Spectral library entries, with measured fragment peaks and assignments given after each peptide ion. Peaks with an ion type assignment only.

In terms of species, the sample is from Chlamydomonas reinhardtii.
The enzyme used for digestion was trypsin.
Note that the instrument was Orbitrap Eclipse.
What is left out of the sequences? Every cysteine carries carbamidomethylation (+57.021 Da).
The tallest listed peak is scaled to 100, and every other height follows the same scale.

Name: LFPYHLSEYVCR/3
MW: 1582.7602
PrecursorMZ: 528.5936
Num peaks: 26
175.119 4 y1
223.155 2 internal HL-CO
233.165 60 a2
251.150 4 internal HL
261.160 20 b2
301.130 3 internal YH
335.149 4 y2
386.213 3 b6^2
398.182 10 internal PYH
434.218 4 y3
441.876 11 y10^3
442.210 13 y10^3 isotope
511.266 5 internal PYHL
532.253 23 y8^2
597.281 7 y4
613.784 7 y9^2
653.306 4 y10-H2O^2
653.808 6 y10-H2O^2 isotope
662.311 100 y10^2
726.323 5 y5
727.340 2 internal PYHLSE
735.844 6 y11^2
736.345 7 y11^2 isotope
813.355 26 y6
926.438 21 y7
1063.497 8 y8
Confidence in the match: confident